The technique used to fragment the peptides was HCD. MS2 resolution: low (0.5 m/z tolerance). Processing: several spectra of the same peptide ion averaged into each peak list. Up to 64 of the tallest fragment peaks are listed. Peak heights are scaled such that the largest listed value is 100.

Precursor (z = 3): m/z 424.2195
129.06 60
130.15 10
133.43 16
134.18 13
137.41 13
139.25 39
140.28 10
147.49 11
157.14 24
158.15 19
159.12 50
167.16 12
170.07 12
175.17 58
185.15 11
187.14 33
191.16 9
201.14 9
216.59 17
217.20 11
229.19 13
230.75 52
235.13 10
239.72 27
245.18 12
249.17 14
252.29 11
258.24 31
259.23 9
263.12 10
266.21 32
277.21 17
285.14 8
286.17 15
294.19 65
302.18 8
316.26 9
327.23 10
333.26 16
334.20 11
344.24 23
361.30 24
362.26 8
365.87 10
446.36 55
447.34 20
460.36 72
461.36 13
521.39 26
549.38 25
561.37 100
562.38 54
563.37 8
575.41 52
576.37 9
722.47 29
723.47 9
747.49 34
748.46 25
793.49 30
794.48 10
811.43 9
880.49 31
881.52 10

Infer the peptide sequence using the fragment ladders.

The neutral mass is 1269.637 Da for the 3+ precursor at m/z 424.2195.

The y ions, taken from the C-terminus, build up from water plus a proton (19.018):
y1 175.17: +156.15 = R
y2 361.30: +186.13 = W
y3 460.36: +99.06 = V
y4 575.41: +115.05 = D
y5 722.47: +147.06 = F
y6 793.49: +71.02 = A
y7 880.49: +87.00 = S
From the final y ion to the whole peptide (MH+): 390.15 = a gap of unknown composition

Beginning at a proton (1.007), read the b ions from the N-terminus:
b2 294.19: +293.18 = a gap that fits H + R (order open)
b? 549.38: +255.19 = a gap that fits R + V (order open)
b? 811.43: +262.05 = a gap that fits D + F, or D + M(+15.99), or M + M, or V + Y (order open)
Remainder from the last b ion to MH+ minus water: 441.20 = a gap of unknown composition

The complement of y 880.49 lies 96.97 from b 294.19: P

Together the steps give <gap 293.18>PSAFDVWR, with each open stretch written as its mass.

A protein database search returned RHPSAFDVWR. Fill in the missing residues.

RH accounts for the 293.18 gap (calc. 293.160).
Total: 1269.637 Da calculated, 1269.637 Da from the precursor.

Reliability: 99%
Assigned peaks: 175.17 = y1; 361.30 = y2; 460.36 = y3; 575.41 = y4; 722.47 = y5; 793.49 = y6; 880.49 = y7; 294.19 = b2; 239.72 = b4^2; 549.38 = b5; 811.43 = b7; 344.24 = y2-NH3; 277.21 = b2-NH3; 129.06 = a1; 266.21 = a2; 159.12 = W immonium; 362.26 = y2+i; 576.37 = y4+i; 723.47 = y5+i; 794.48 = y6+i; 881.52 = y7+i